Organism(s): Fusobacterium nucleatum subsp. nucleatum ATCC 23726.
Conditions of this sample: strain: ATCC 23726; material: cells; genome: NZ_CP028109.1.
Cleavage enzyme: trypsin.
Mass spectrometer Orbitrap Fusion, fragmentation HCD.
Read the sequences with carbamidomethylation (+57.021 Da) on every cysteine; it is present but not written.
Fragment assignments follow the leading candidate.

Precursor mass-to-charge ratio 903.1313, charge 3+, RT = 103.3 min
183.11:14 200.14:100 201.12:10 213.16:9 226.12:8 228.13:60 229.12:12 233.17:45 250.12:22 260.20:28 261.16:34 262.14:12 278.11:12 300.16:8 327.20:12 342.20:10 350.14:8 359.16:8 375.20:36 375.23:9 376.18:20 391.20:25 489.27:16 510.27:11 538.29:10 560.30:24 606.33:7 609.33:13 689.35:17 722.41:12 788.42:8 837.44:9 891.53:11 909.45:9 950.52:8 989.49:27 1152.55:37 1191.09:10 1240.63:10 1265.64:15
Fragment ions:
200.14 a2
228.13 b2
260.20 y2
300.16 int GLE
327.20 b3
342.20 int IVE
350.14 int AYD
375.23 y3
538.29 y4
609.33 y5
722.41 y6
837.44 y7
950.52 y8
1191.09 y21++
1240.63 y22++
Sequence: NIVEETN[+0.9840]RTIGLETGELDIAYDIK, probability 0.70
Precursor neutral mass: 2706.372 Da